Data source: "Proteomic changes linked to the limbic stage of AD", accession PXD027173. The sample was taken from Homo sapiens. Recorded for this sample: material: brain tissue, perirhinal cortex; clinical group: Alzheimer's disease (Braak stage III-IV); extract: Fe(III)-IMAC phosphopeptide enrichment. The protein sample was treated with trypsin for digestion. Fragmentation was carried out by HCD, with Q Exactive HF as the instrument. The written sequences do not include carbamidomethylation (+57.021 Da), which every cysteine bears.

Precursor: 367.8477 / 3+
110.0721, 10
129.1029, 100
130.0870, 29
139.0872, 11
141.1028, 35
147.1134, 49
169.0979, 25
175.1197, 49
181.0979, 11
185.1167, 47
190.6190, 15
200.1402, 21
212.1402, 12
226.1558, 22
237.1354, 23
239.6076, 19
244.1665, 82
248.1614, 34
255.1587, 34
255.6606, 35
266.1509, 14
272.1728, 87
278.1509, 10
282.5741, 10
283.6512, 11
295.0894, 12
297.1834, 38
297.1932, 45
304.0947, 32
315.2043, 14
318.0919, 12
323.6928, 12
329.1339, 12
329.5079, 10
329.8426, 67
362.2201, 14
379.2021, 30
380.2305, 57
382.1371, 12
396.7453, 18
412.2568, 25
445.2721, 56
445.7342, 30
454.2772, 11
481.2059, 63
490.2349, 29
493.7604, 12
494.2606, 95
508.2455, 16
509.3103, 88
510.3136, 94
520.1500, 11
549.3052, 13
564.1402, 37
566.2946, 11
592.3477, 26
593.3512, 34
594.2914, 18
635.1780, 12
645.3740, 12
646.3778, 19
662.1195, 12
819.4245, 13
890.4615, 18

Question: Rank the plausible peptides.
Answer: VHEDIEMTK
P(correct): 99%

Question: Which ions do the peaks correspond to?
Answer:
ion	m/z
y1+	147.1134
y2+	248.1614
y3+	379.2021
y4+	508.2455
b2+	237.1354
b4+	481.2059
b5+	594.2914
y1-H2O+	129.1029
y1-NH3+	130.0870
y3-H2O++	181.0979
y4-H2O+	490.2349
a5+	566.2946
imm H	110.0721

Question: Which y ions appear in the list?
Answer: y1, y2, y3 and y4.